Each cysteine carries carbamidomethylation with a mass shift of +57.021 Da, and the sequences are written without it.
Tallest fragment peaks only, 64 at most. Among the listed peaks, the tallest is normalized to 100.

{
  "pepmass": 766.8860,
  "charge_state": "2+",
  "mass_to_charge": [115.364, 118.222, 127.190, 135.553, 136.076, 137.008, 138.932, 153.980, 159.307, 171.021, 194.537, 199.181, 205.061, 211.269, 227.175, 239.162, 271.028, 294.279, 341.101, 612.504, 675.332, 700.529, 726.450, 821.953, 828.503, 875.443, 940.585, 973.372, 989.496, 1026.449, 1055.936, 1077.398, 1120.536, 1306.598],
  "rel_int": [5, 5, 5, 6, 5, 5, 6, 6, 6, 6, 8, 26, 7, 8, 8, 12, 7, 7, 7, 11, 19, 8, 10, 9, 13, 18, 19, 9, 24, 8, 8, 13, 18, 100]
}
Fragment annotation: 675.332 y_5+, 875.443 y_7+ +SL, 989.496 y_8+ +N, 1306.598 y_11+ +GEM, 227.175 b_2+ +LI, 1120.536 b_10+, 199.181 a_2+
Ranked matches:
1) LIGEMNSLFDEVR(+10.01): high
Monoisotopic mass: 1531.7580 Da; Residues whose order the peaks leave open: G3-M5, S7-L8, F9-D10, E11-R13

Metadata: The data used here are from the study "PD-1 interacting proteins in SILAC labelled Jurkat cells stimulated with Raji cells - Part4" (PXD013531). The sample material stems from Homo sapiens. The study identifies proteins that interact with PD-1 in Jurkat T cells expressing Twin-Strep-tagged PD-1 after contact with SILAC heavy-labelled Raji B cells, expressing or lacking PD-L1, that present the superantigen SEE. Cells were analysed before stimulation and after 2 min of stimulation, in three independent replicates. Sample conditions: strain: Jurkat T cells with heavy-labelled Raji B cells; material: PD-1-OST affinity-purified complexes from cell lysate; extract: Strep-Tactin affinity purification. The protease used was trypsin. Tandem mass spectra were obtained on Orbitrap Fusion Lumos. Fragments with a clear isotope pattern were recalculated as singly charged ions.